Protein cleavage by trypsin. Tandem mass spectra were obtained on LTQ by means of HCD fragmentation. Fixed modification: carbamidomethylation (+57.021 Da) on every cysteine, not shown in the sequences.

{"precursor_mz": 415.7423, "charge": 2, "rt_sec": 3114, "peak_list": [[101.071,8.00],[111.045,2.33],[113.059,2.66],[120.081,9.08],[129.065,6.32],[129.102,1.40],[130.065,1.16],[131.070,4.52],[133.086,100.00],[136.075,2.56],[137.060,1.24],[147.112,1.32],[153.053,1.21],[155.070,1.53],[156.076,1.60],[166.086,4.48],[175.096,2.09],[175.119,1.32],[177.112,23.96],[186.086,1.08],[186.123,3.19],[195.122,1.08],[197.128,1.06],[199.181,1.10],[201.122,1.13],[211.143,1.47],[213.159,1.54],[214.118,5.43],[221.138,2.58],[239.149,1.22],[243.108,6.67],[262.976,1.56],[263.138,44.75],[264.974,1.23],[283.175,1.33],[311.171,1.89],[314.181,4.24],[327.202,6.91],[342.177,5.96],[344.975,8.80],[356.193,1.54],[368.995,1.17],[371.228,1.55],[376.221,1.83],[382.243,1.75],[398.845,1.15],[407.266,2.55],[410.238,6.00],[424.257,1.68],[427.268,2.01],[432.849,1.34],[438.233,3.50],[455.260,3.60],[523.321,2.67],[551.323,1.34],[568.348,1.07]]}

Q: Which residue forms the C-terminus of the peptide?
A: F, that is, phenylalanine.

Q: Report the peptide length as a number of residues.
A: A total of 8 residues.

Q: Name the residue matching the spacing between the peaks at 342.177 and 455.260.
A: The match is leucine or isoleucine (L/I): gap 113.083, residue mass 113.084.

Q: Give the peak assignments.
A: 263.138 y2, 120.081 imm(F), 101.071 a2, 327.202 internal NVL, 243.108 b3, 129.065 b2, 342.177 b4, 166.086 y1, 314.181 a4, 455.260 b5, 438.233 b5-NH3, 427.268 a5, 376.221 y3, 568.348 b6

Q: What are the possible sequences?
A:
1. GANVLLPF (confident, 98%)

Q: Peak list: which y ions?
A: y1, y2 and y3.

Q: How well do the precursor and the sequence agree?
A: The error is +0.3 ppm, given a calculated m/z of 415.7422.

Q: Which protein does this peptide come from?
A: Leucine--tRNA ligase, cytoplasmic (At1g09620, F4I116), residues 81 to 88 (other genes whose proteins hold it: 6).

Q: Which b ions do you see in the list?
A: b2, b3, b4, b5 and b6.